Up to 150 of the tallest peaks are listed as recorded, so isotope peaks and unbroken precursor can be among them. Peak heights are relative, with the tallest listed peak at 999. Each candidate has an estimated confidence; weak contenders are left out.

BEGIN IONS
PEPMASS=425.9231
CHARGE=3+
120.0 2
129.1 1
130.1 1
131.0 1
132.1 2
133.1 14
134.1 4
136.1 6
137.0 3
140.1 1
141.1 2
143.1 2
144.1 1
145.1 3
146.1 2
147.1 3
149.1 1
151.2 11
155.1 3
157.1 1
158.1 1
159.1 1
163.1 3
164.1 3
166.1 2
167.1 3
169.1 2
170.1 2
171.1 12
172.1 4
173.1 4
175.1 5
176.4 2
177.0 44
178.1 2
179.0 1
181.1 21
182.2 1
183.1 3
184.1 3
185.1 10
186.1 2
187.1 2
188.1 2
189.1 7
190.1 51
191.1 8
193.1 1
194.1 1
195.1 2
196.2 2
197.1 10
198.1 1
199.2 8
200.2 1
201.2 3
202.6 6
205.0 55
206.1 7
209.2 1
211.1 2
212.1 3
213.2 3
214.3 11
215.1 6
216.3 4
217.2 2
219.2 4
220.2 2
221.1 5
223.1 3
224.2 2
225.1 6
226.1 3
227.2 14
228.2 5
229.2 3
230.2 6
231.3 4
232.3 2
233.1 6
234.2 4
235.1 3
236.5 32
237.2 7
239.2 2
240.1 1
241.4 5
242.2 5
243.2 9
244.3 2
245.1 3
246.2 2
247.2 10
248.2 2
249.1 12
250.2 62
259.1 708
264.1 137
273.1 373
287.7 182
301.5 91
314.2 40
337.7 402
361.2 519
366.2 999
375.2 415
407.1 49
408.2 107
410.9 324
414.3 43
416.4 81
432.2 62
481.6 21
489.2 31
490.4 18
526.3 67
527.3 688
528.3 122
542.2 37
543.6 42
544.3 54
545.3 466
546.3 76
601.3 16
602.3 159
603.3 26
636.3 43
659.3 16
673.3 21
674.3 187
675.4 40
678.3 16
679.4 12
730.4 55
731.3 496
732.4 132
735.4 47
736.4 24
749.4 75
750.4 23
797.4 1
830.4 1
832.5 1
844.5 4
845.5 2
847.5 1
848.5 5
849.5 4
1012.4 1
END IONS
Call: GK[+4.0251]ELLGFVNYK[+4.0251] (99%)
Modified residues: a SILAC label on K2 and a SILAC label on K11; Molecular formula: C60H86[2H]8N14O16; Bonds covered: 6 of 10; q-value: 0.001; From protein: Interferon-induced GTP-binding protein Mx2 (MX2, P20592); Organism: Homo sapiens; Residues the ladder does not order: G1-K2, E3-L4, V8-N9, Y10-K11
Matched peaks:
y2	314.2
y4	527.3
y5	674.3
y5 2+	337.7
y6	731.3
y6 2+	366.2
b2	190.1
b4	432.2
b5	545.3
b5 2+	273.1
b6	602.3
b6 2+	301.5
b7	749.4
b7 2+	375.2
b9 2+	481.6
y4 2+ or b5-H2O 2+	264.1
y4 M+1	528.3
b5 M+1	546.3
b6 M+1	603.3
y5 M+1	675.4
y6 M+1	732.4
b7 M+1	750.4

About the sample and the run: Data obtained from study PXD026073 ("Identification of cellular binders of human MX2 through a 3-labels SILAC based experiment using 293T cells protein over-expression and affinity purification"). The sample derives from Homo sapiens. The sample: strain: 293T; material: cell lysate; extract: streptavidin affinity purification. Digestion was done with trypsin. For these measurements the instrument was LTQ Orbitrap Velos. Fragment m/z values are accurate only to about 0.5.